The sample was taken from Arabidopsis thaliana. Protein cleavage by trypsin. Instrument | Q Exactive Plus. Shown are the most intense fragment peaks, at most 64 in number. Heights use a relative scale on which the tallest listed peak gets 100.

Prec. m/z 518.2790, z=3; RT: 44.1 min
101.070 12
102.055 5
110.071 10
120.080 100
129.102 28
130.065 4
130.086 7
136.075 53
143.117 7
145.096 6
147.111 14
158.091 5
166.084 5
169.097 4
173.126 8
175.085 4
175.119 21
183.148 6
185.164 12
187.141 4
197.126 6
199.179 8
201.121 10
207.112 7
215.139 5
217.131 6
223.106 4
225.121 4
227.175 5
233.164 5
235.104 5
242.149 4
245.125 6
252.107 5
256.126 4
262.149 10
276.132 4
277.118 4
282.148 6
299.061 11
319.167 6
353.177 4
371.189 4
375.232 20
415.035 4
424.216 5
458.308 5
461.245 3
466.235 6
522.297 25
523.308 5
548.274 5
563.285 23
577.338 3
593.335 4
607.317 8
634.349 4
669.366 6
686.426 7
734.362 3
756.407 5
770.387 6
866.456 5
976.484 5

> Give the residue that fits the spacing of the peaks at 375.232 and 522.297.
The interval measures 147.065 and matches phenylalanine (F), residue mass 147.068.

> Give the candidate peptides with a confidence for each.
LVNHLGYSFFLSR (99%)

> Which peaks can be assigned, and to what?
110.07 = immonium H | 120.08 = immonium F | 136.08 = immonium Y | 158.09 = y1-NH3 | 173.13 = int(LS-CO) | 175.12 = y1 | 185.16 = a2 | 201.12 = int(LS) | 207.11 = int(SF-CO) | 235.10 = int(SF) | 245.13 = y2-NH3 | 252.11 = int(NH) | 262.15 = y2 | 375.23 = y3 | 522.30 = y4 | 577.34 = b5 | 634.35 = b6 | 669.37 = y5 | 756.41 = y6 | 866.46 = b8-H2O | 976.48 = y8

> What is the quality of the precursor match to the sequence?
The expected m/z is 518.2805, making the error -3.0 ppm.